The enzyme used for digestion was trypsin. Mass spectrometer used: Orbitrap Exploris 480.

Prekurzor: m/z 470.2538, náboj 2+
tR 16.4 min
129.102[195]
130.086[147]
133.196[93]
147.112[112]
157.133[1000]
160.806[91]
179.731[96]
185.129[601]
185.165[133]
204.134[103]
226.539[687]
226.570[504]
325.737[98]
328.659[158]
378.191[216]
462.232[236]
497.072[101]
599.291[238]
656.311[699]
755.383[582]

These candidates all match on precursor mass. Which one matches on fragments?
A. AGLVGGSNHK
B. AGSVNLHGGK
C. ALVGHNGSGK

Candidate C.

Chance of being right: 0.99
Annotation:
y(1)	147.112
y(2)	204.134
y(5)	462.232
y(6)	599.291
y(7)	656.311
y(7)++	328.659
y(8)	755.383
y(8)++	378.191
b(2)	185.129
y(1)-H2O	129.102
y(1)-NH3	130.086
a(2)	157.133